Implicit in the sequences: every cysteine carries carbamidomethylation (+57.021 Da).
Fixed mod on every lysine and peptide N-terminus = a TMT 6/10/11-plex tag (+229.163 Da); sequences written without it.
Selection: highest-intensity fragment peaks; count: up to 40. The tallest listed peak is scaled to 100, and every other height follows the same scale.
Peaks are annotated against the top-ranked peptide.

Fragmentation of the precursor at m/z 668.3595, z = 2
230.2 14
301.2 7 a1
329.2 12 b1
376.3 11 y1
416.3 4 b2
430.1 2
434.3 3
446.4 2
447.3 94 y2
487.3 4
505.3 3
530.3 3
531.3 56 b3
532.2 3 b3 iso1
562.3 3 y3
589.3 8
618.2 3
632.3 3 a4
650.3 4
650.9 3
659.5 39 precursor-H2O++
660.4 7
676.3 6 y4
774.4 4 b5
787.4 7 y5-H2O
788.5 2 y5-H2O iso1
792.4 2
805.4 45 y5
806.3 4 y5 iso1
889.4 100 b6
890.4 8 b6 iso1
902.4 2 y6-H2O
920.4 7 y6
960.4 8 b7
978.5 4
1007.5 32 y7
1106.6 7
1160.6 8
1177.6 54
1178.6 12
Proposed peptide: VSDENDAK (99%)
Calculated mass: 1334.7084 Da
Bond coverage: 7 of 7
Precursor neutral mass: 1334.704 Da
Termini: one end was not made by the enzyme

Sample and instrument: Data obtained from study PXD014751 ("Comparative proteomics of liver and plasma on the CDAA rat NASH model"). The material is from Rattus norvegicus. Sample conditions: strain: Han Wistar (RjHan:WI); time: 12 weeks on diet; diet: CDAA and CSAA animals mixed in one TMT plex. Digestion was done with trypsin. Instrument: Orbitrap Fusion Lumos; fragmentation: CID. Fragments were measured at unit resolution, so match them within 0.5 m/z.